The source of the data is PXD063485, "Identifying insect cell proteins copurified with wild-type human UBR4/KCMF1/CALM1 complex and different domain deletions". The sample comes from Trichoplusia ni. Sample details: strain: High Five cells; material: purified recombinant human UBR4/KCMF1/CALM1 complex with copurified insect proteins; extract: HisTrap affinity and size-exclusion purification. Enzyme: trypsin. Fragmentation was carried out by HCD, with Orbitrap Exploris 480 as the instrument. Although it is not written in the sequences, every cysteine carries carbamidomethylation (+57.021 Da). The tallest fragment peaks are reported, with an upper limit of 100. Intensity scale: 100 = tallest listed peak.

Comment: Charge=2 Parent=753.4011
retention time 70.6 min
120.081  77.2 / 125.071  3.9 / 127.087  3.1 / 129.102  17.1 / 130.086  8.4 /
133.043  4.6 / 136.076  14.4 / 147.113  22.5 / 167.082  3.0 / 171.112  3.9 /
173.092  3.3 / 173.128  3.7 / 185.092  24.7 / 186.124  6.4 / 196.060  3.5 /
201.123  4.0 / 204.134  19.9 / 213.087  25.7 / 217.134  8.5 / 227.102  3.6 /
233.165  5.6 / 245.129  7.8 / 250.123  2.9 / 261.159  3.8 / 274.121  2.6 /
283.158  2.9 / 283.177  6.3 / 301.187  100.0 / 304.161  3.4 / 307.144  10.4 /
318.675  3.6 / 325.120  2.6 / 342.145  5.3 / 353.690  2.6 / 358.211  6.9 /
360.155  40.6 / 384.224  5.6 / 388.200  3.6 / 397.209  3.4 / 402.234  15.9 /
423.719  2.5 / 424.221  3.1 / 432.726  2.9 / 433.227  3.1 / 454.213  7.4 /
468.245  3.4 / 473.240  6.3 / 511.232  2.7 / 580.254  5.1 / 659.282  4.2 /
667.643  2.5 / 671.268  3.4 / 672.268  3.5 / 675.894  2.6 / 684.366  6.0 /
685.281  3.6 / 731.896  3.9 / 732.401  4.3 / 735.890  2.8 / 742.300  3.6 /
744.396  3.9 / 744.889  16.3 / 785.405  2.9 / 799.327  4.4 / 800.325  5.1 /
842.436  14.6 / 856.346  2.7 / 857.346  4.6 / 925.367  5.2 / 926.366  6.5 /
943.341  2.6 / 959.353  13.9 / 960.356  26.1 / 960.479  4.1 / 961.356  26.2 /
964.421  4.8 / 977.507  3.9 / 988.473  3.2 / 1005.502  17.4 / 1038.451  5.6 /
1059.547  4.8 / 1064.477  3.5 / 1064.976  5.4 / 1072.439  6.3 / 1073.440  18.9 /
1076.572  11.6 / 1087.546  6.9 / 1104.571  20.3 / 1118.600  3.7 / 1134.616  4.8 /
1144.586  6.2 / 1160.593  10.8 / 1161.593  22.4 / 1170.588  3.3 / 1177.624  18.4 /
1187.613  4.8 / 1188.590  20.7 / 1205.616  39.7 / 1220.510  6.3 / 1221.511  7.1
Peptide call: [Carbamyl]-RLLEETGYVTPGK
Posterior probability: 0.45
Other possibilities: n/a
Observed mass: 1504.788 Da
Matched peaks: 129.102 -> y1-H2O, 130.086 -> y1-NH3, 136.076 -> imm. Y, 147.113 -> y1, 186.124 -> y2-H2O, 204.134 -> y2, 283.177 -> y3-H2O, 301.187 -> y3, 384.224 -> y4-H2O, 402.234 -> y4, 684.366 -> b5, 744.396 -> prec-H2O^2, 744.889 -> prec-NH3^2, 842.436 -> b7, 977.507 -> a8, 988.473 -> b8-NH3, 1005.502 -> b8, 1076.572 -> a9, 1087.546 -> b9-NH3, 1104.571 -> b9, 1177.624 -> a10, 1187.613 -> b10-H2O, 1188.590 -> b10-NH3, 1205.616 -> b10